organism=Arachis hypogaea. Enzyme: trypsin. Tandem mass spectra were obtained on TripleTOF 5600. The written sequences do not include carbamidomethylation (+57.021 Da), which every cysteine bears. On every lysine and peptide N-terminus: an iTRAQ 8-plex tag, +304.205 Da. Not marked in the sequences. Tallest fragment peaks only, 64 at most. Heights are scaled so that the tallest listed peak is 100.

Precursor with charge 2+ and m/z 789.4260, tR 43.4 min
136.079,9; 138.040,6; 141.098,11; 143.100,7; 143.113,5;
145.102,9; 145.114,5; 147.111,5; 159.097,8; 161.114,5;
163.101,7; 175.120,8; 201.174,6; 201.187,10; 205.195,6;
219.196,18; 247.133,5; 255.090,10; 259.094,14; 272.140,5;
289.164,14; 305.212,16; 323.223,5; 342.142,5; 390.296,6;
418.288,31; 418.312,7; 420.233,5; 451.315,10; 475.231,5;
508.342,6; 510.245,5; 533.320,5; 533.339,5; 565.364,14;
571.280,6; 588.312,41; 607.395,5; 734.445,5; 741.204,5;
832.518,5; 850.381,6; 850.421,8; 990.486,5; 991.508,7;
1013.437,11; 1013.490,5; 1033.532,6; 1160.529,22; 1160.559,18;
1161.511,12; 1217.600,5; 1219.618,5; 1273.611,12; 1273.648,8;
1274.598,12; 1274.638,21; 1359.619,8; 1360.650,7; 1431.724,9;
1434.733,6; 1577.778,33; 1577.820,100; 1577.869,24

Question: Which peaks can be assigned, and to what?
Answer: y1 +R (175.120), y2 +N (289.164), y4 +GE (475.231), y5 +I (588.312), y7 +FD (850.421), y8 +Y (1013.490), y9 +F (1160.529), b2 +IF (565.364), y2-NH3 (272.140), y5-NH3 (571.280), a1 (390.296), immonium Y (136.079), intact tag (305.212)

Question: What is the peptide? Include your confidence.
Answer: {"IFYFDIGENR": 0.99}

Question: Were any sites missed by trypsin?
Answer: None were missed.

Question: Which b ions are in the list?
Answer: b2.

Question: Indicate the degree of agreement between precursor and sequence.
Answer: The calculated m/z equals 789.4169; accordingly, the error equals +11.5 ppm.

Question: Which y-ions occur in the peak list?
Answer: y1, y2, y4, y5, y7, y8 and y9.